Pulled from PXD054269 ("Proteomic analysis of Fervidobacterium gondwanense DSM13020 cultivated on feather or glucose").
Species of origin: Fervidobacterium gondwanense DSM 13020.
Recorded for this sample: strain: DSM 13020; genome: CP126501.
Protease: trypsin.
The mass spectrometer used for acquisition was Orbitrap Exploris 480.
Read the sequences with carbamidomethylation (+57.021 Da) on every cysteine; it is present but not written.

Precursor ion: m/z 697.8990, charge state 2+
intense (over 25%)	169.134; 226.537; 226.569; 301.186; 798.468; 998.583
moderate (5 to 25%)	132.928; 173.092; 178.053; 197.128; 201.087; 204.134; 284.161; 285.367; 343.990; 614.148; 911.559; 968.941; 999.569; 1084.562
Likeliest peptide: AEPVSLALLEAPGK, probability 90%
Elemental formula: C63H107N15O20; Calculated mass: 1393.7817 Da; Precursor mass error: +1.3 ppm; From protein: Probable glycine dehydrogenase (decarboxylating) subunit 1 (gcvPA, A0A1M7SI17); Protein positions: 237-250; Protein's organism: Fervidobacterium gondwanense; Precursor neutral mass: 1393.783 Da; Termini: one end was not made by the enzyme
Fragment assignments: a2 = 173.092, b2 = 201.087, y2 = 204.134, y3-NH3 = 284.161, y3 = 301.186, y8 = 798.468, y9 = 911.559, y10 = 998.583